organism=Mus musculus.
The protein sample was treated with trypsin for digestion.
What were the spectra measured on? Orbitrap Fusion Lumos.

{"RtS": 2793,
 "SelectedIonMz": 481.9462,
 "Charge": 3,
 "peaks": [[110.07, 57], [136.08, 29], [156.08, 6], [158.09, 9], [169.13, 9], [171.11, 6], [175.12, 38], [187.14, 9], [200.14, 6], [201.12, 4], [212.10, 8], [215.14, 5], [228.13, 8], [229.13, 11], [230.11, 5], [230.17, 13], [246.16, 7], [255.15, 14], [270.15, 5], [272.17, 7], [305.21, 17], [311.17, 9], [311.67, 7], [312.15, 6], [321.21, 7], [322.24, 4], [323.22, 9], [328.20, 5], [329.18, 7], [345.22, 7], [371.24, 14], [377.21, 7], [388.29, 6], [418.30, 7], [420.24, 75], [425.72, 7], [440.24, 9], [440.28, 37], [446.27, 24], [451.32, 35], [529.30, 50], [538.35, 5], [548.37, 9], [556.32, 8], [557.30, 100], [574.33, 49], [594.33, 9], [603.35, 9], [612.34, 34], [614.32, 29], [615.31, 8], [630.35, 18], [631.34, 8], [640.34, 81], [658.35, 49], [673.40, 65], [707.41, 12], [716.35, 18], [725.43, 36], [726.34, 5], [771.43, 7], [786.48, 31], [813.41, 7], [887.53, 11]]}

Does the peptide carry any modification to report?
Yes, as follows: a TMTpro tag on the N-terminus.

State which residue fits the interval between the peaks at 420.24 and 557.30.
The step is 137.06; histidine (H) has residue mass 137.06 and matches it.

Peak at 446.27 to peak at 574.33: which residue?
Observed difference: 128.06. Matching residue: glutamine (Q). Residue mass: 128.06.

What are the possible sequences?
[+304.2071]-DHTLVQTVAR (0.99)

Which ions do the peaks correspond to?
y1 175.12, y2 246.16, y3 345.22, y4 446.27, y5 574.33, y6 673.40, y7 786.48, y8 887.53, b1 420.24, b2 557.30, b3 658.35, b4 771.43, y1-NH3 158.09, y2-NH3 229.13, y3-NH3 328.20, y5-H2O 556.32, b2-H2O++ 270.15, b3-H2O 640.34, b4-H2O++ 377.21, a2 529.30, a3 630.35, VA internal 171.11, TL-CO internal 187.14, VQ-CO internal 200.14, TV internal 201.12, QT-H2O internal 212.10, TL internal 215.14, VQ internal 228.13, QT internal 230.11, VQT-H2O internal 311.17, VQT internal 329.18, H immonium 110.07, intact tag 305.21